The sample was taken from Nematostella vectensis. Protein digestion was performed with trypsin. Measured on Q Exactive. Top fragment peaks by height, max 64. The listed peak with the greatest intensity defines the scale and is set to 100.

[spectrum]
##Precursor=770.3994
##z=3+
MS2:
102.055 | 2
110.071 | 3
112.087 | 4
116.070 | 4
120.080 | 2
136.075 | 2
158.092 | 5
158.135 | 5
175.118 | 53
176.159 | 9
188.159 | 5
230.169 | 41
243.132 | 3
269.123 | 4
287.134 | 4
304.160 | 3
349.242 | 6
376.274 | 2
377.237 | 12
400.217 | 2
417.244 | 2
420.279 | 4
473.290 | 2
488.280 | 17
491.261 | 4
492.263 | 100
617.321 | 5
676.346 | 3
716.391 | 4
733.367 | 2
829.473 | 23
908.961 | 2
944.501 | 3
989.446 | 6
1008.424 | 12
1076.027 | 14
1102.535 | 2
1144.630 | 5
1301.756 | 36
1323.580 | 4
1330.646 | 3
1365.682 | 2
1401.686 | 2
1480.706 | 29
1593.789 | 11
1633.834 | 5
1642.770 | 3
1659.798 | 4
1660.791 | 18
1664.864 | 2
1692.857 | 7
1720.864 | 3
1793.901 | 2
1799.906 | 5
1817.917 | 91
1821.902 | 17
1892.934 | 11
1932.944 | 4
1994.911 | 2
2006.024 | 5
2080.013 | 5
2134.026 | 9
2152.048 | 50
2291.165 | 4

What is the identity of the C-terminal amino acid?
R (arginine).

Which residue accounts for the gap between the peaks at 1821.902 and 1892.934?
The interval measures 71.032 and matches alanine (A), residue mass 71.037.

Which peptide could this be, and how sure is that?
(tmt)-FDPSGC(cam)DK(tmt)DLVEALER [99%]

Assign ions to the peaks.
m/z 102.055: imm(E)
m/z 112.087: imm(R-NH3)
m/z 120.080: imm(F)
m/z 158.092: y(1)-NH3
m/z 175.118: y(1)
m/z 230.169: tag ion
m/z 243.132: int LE
m/z 287.134: y(2)-NH3
m/z 304.160: y(2)
m/z 349.242: a(1)
m/z 377.237: b(1)
m/z 400.217: y(3)-NH3
m/z 417.244: y(3)
m/z 473.290: int DK(tmt)
m/z 488.280: y(4)
m/z 492.263: b(2)
m/z 617.321: y(5)
m/z 676.346: b(4)
m/z 716.391: y(6)
m/z 733.367: b(5)
m/z 829.473: y(7)
m/z 944.501: y(8)
m/z 1008.424: b(7)
m/z 1301.756: y(9)
m/z 1365.682: b(8)
m/z 1480.706: b(9)
m/z 1593.789: b(10)
m/z 1633.834: y(12)
m/z 1664.864: a(11)
m/z 1692.857: b(11)
m/z 1720.864: y(13)
m/z 1793.901: a(12)
m/z 1799.906: y(14)-H2O
m/z 1817.917: y(14)
m/z 1821.902: b(12)
m/z 1892.934: b(13)
m/z 1932.944: y(15)
m/z 2006.024: b(14)

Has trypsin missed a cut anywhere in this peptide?
1 altogether: after K8.

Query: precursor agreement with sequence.
Since the calculated m/z is 770.3998, the error works out to -0.5 ppm.